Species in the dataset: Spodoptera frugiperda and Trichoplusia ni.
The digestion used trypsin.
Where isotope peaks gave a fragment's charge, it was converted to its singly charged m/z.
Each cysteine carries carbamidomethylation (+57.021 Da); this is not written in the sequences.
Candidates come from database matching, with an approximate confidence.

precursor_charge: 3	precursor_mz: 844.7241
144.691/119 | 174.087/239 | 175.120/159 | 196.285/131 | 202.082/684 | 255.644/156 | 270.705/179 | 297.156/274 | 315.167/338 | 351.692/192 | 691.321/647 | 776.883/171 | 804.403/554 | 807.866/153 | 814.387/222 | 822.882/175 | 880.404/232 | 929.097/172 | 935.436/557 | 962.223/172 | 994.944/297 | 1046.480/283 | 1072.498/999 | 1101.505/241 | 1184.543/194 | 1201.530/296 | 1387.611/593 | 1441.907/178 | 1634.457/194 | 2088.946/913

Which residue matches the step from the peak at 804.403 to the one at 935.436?
The residue mass of methionine (M) is 131.040, which matches the gap of 131.033.

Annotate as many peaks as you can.
y1 175.120; y5 691.321; y6 804.403; y7 935.436; y8 1072.498; y9 1201.530; y10 1387.611; y15^2+ 994.944; b2 202.082; b3 315.167; b3-H2O 297.156; a2 174.087

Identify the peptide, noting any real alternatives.
1. NSLQTTEDQKWEHMLSEWNR 0.99

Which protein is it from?
Nuclear pore complex protein Nup93-like (LOC118273474, A0A9R0DR69, Spodoptera frugiperda), residues 117 to 136 (not unique: other genes encoding it, 2).

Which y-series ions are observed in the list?
y1, y5, y6, y7, y8, y9, y10 and y15.

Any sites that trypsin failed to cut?
The number of missed sites is 1: after K10.